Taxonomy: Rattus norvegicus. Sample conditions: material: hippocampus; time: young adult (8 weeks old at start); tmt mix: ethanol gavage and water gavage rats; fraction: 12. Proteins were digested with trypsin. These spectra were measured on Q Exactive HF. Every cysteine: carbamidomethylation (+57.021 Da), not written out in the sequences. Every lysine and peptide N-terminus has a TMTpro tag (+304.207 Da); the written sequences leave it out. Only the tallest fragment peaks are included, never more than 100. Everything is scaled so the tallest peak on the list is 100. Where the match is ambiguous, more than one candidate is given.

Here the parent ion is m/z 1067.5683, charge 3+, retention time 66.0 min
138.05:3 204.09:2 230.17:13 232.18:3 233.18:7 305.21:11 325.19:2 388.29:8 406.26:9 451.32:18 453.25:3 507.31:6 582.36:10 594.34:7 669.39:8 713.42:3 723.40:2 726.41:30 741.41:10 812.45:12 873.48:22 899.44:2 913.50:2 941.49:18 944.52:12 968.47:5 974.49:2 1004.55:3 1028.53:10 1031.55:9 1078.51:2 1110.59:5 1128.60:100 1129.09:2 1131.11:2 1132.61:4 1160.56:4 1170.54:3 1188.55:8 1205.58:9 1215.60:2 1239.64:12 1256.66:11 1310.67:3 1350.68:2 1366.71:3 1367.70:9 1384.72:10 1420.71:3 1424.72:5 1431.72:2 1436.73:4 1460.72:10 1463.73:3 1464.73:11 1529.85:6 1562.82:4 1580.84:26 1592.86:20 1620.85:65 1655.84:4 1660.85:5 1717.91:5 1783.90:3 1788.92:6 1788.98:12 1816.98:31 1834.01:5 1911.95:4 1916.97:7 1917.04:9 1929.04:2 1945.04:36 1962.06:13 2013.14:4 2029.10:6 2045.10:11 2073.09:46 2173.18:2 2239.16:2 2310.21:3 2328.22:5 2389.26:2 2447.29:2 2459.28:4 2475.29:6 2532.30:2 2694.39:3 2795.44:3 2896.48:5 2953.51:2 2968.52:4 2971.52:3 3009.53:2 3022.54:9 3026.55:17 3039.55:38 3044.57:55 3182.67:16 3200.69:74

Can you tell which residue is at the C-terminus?
Lysine, K.

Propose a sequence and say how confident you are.
TTSFAESCKPVQQPSAFGSMK
Assignment confidence: 99%

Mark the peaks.
305.21  tag ion
325.19  int. PVQ
406.26  b1
451.32  y1
453.25  int. PVQQ
507.31  b2
582.36  y2
594.34  b3
669.39  y3
713.42  a4
723.40  b4-18
726.41  y4
741.41  b4
812.45  b5
873.48  y5
913.50  a6
941.49  b6
944.52  y6
1028.53  b7
1031.55  y7
1110.59  y8-18
1128.60  y8
1129.09  b15^2
1160.56  a8
1170.54  b8-18
1188.55  b8
1239.64  y9-17
1256.66  y9
1366.71  y10-18
1367.70  y10-17
1384.72  y10
1562.82  y12-18
1580.84  y12
1592.86  a9
1620.85  b9
1717.91  b10
1788.98  a11
1816.98  b11
1917.04  a12
1945.04  b12
2013.14  y13
2045.10  a13
2073.09  b13
2173.18  y14
2239.16  b15-18
2310.21  b16-18
2328.22  b16
2389.26  y16
2447.29  a17
2475.29  b17
2532.30  b18
2694.39  y19
2795.44  y20
3200.69  prec

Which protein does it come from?
Glycogen synthase kinase-3 beta (Gsk3b, P18266), residues 7 to 27.

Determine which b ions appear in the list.
b1, b2, b3, b4, b5, b6, b7, b8, b9, b10, b11, b12, b13, b15, b16, b17 and b18.